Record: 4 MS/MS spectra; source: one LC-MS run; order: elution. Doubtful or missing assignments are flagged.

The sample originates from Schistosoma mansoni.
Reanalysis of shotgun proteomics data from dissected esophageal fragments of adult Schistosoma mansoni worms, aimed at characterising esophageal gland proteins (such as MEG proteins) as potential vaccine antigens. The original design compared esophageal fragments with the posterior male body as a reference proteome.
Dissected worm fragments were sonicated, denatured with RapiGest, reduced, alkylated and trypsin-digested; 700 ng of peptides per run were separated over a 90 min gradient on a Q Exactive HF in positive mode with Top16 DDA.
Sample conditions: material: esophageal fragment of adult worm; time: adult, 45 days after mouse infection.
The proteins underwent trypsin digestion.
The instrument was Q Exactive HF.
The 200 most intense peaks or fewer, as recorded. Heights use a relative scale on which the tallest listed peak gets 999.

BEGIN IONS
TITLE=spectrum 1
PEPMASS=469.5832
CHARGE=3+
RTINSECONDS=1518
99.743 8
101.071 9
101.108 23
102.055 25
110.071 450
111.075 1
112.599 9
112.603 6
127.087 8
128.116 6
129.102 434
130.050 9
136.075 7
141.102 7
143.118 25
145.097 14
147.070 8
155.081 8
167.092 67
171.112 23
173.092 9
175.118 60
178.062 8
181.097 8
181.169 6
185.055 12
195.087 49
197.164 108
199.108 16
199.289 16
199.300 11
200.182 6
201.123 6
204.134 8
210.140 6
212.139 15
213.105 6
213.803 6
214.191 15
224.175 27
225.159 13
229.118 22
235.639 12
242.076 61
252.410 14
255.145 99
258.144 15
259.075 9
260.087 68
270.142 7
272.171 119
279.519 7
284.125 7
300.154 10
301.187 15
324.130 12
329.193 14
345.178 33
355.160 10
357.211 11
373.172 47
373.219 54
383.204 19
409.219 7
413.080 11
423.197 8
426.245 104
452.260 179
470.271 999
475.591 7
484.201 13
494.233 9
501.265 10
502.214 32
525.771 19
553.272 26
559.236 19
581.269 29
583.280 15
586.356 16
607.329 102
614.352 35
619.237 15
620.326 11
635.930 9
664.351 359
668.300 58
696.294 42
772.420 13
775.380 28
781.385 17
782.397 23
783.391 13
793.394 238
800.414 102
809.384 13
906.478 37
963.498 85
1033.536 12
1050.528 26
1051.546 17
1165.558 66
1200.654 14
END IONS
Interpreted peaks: 175.12 -> y1 +R | 272.17 -> y2 +P | 373.22 -> y3 +T | 235.64 -> y4(2+) +P | 607.33 -> y5 +H | 664.35 -> y6 +G | 793.39 -> y7 +E | 906.48 -> y8 +L | 963.50 -> y9 +G | 1050.53 -> y10 +S | 525.77 -> y10(2+) | 1165.56 -> y11 +D | 583.28 -> y11(2+) | 357.21 -> b3 +KID | 501.27 -> b5 +SG | 614.35 -> b6 +L | 800.41 -> b8 +EG | 255.15 -> y2-NH3 | 452.26 -> y4-H2O | 775.38 -> y7-H2O | 224.18 -> b2-H2O | 225.16 -> b2-NH3 | 782.40 -> b8-H2O | 783.39 -> b8-NH3 | 101.11 -> a1 | 214.19 -> a2 | 586.36 -> a6 | 772.42 -> a8 | 143.12 -> int GL-CO | 167.09 -> int GH-CO | 171.11 -> int GL | 181.10 -> int PT-H2O | 195.09 -> int GH | 199.11 -> int PT | 201.12 -> int ID-CO | 229.12 -> int ID | 242.08 -> int DSG-H2O | 258.14 -> int SGL | 260.09 -> int DSG | 300.15 -> int GLE | 324.13 -> int EGH | 373.17 -> int IDSG | 102.06 -> imm. E | 110.07 -> imm. H | 111.08 -> imm. H M+1
Suggested sequence: KIDSGLEGHPTPR (prob. 75%); other (prob. 25%)

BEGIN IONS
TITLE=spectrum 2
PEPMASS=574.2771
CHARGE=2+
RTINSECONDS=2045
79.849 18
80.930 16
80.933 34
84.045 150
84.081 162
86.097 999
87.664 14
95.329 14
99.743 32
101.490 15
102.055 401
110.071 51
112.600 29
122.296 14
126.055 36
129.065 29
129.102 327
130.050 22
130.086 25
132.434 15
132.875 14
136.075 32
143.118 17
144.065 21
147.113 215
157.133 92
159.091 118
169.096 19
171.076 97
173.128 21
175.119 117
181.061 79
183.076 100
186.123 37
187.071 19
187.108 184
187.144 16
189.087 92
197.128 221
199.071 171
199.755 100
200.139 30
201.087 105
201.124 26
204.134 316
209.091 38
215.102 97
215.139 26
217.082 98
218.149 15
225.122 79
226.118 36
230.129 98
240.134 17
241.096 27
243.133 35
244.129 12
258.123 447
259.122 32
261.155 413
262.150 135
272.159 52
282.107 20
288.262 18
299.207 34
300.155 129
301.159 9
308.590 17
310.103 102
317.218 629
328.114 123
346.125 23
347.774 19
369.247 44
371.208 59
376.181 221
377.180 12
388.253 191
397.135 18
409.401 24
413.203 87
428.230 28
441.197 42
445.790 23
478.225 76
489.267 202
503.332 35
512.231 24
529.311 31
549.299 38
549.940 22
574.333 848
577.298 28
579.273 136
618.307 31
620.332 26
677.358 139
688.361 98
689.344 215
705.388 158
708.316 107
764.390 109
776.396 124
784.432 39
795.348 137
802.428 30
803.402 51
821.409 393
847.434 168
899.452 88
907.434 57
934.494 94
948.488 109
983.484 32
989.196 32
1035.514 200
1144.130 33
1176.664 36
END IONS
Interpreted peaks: 147.11 -> y1 +K | 261.16 -> y2 +N | 376.18 -> y3 +N[+0.9840] | 489.27 -> y4 +L | 618.31 -> y5 +E | 689.34 -> y6 +A | 802.43 -> y7 +I | 217.08 -> b2 +ES | 346.13 -> b3 +E | 129.10 -> y1-H2O | 130.09 -> y1-NH3 | 244.13 -> y2-NH3 | 199.07 -> b2-H2O | 328.11 -> b3-H2O | 441.20 -> b4-H2O | 512.23 -> b5-H2O | 102.06 -> a1 | 189.09 -> a2 | 84.05 -> imm. E-H2O | 84.08 -> imm. K-NH3 | 86.10 -> imm. L/I
Suggested sequence: ESEIAELN[+0.9840]NK (prob. 95%)
Calculated monoisotopic mass: 1146.5404 Da | Intensity explained: 33% | Bonds covered: 8 of 9

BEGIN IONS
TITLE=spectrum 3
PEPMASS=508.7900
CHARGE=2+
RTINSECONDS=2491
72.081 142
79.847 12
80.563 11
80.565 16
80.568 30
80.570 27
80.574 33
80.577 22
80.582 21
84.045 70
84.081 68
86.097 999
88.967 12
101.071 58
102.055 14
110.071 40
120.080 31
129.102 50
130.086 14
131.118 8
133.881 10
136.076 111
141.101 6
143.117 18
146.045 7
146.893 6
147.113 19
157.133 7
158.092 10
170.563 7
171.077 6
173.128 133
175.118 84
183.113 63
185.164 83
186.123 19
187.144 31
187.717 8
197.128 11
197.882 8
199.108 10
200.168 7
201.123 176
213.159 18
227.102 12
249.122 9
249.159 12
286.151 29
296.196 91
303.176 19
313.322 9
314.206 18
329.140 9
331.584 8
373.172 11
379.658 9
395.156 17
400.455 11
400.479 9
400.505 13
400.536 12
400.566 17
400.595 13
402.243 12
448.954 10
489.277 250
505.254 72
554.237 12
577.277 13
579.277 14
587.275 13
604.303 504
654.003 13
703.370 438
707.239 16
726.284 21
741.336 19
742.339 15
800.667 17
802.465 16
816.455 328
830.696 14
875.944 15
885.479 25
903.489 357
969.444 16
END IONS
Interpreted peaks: 147.11 -> y1 +K | 703.37 -> y6 | 816.46 -> y7 +L | 903.49 -> y8 +S | 201.12 -> b2 +LS | 314.21 -> b3 +L | 129.10 -> y1-H2O | 130.09 -> y1-NH3 | 885.48 -> y8-H2O | 183.11 -> b2-H2O | 296.20 -> b3-H2O | 173.13 -> a2 | 84.05 -> imm. Q-NH3 | 84.08 -> imm. K-NH3 | 86.10 -> imm. L/I | 101.07 -> imm. Q
Suggested sequence: LSLNSQLNK (prob. 65%); other (prob. 35%)

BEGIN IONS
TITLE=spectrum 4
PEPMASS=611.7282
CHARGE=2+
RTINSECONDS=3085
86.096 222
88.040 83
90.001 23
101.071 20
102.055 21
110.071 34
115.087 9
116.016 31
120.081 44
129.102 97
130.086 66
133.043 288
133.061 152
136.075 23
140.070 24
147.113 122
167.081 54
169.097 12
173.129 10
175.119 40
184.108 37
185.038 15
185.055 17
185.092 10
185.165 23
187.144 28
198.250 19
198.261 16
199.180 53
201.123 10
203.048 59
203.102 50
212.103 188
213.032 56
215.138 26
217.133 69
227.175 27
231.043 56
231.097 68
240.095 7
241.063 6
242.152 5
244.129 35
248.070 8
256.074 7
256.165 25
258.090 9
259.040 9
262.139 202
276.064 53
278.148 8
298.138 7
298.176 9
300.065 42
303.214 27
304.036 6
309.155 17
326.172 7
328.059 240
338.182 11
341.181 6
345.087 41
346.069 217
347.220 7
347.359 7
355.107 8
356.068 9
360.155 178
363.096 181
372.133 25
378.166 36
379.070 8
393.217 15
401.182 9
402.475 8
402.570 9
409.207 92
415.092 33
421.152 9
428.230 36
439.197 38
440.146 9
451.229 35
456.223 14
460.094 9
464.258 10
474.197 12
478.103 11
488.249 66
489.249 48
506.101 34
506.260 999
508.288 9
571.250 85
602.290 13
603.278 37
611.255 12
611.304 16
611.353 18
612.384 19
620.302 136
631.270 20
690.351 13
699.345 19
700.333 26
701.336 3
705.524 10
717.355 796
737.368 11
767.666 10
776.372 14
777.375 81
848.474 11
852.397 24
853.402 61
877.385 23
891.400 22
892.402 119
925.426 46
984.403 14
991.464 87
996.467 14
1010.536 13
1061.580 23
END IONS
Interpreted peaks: 147.11 -> y1 +K | 262.14 -> y2 +D | 409.21 -> y3 +F | 506.26 -> y4 +P | 620.30 -> y5 +N | 717.36 -> y6 +P | 877.39 -> y7 +C[+57.0215] | 439.20 -> y7(2+) | 231.04 -> b2 +C[+39.9949]S | 346.07 -> b3 +D | 506.10 -> b4 +C[+57.0215] | 129.10 -> y1-H2O | 130.09 -> y1-NH3 | 244.13 -> y2-H2O | 488.25 -> y4-H2O | 602.29 -> y5-H2O | 603.28 -> y5-NH3 | 699.35 -> y6-H2O | 700.33 -> y6-NH3 | 213.03 -> b2-H2O | 328.06 -> b3-H2O | 116.02 -> a1 | 203.05 -> a2 | 478.10 -> a4 | 184.11 -> int PN-CO | 212.10 -> int PN | 248.07 -> int DC[+57.0215]-CO | 258.09 -> int C[+57.0215]P | 276.06 -> int DC[+57.0215] | 309.16 -> int PNP | 345.09 -> int SDC[+57.0215]-H2O | 360.16 -> int PFD | 363.10 -> int SDC[+57.0215] | 372.13 -> int C[+57.0215]PN | 456.22 -> int PNPF | 474.20 -> int NPFD | 571.25 -> int PNPFD | 88.04 -> imm. D | 120.08 -> imm. F | 133.04 -> imm. C(cam) | 701.34 -> y6-NH3 M+1
Suggested sequence: C[+39.9949]SDC[+57.0215]PNPFDK (prob. 75%); other (prob. 25%)